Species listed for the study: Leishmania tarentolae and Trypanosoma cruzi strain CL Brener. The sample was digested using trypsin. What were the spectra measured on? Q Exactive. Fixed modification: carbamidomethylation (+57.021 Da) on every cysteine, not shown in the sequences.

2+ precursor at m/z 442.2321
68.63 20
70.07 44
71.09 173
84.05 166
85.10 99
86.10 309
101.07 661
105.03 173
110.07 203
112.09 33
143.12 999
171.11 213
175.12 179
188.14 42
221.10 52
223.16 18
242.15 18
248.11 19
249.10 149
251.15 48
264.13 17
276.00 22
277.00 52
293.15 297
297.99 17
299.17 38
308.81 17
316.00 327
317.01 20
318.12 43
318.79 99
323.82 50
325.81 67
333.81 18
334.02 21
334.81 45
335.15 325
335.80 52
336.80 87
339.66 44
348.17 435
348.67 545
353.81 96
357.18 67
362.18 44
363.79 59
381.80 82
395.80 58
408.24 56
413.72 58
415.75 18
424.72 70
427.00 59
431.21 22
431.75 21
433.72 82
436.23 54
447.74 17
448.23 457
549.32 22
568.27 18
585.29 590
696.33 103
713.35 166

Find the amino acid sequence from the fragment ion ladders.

For the precursor at m/z 442.2321 in charge state 2+, the neutral mass is 882.450 Da.

The y ions, taken from the C-terminus, build up from water plus a proton (19.018):
y1 175.12: +156.10 = R
y2 335.15: +160.03 = C(+57.02)
y3 448.23: +113.08 = L/I
y4 585.29: +137.06 = H
y5 713.35: +128.06 = Q
What remains between the final y ion and the whole peptide (MH+)? 170.11 = a gap that may be A + V, or G + L/I (this step gives no order)

For the b series, read from the N-terminus and start from a proton (1.007):
b2 171.11: +170.10 = a gap that may be A + V, or G + L/I (this step gives no order)
b3 299.17: +128.06 = Q
b4 436.23: +137.06 = H
b5 549.32: +113.09 = L/I
What remains between the final b ion and the whole peptide (MH+, less water)? 316.13 = a gap that may be C(+57.02) + R (this step gives no order)

Partial sequence: [gap 170.10]QHLCR. L is written for L/I.

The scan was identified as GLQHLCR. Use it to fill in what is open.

170.10 Da is GL, whose residues add up to 170.106.
Total: 882.449 Da calculated, 882.450 Da from the precursor.

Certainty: very high, 99%
Peak identities: y1 +R 175.12, y2 +C 335.15, y3 +L 448.23, y4 +H 585.29, y4++ 293.15, y5 +Q 713.35, y5++ 357.18, y6++ +L 413.72, b2 +GL 171.11, b3 +Q 299.17, b4 +H 436.23, b5 +L 549.32, y2-NH3 318.12, y3-NH3 431.21, y4-NH3 568.27, y5-NH3 696.33, y5-NH3++ 348.67, a2 143.12, a4 408.24, parent-NH3++ 433.72, HL-CO internal 223.16, LQ internal 242.15, HL internal 251.15, immonium Q-NH3 84.05, immonium L/I 86.10, immonium Q 101.07, immonium H 110.07, immonium R-NH3 112.09